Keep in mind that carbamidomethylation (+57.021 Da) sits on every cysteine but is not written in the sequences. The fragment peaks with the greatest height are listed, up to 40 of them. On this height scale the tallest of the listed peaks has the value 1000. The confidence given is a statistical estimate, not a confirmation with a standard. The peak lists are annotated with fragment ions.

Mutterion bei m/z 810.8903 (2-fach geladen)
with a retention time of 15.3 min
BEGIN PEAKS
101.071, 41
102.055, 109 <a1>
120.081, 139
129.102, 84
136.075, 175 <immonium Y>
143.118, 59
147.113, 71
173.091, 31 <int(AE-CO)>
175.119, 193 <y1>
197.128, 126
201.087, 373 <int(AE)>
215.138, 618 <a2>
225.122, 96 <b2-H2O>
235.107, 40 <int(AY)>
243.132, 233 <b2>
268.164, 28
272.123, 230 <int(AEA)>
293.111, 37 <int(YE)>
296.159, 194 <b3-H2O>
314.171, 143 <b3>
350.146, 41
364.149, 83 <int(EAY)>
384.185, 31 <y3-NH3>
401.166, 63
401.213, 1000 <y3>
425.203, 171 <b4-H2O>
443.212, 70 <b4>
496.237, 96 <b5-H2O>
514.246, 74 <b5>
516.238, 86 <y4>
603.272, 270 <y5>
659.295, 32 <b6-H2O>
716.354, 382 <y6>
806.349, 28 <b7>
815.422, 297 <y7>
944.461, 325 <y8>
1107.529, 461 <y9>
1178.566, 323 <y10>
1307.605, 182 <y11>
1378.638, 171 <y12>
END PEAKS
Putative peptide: EIAEAYEVLSDPER
Chance of being right: 0.99
Modifications: none
Molecular formula: C70H109N17O27
Theoretical neutral mass: 1619.7679 Da
Precursor mass error: -1.1 ppm
Share of listed intensity explained: 91%
Bond coverage: 11 of 13
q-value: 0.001
From protein: J domain-containing protein (DDB_G0272342, Q86KX9)
Measured neutral mass: 1619.766 Da

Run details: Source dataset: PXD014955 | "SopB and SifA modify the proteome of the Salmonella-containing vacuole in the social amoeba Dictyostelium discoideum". Species in the dataset: Dictyostelium discoideum and Salmonella enterica subsp. enterica serovar Typhimurium str. 14028S. The sample: fraction: gel slice 7. Proteolytic enzyme: trypsin. Fragmentation was carried out by HCD, with Q Exactive as the instrument.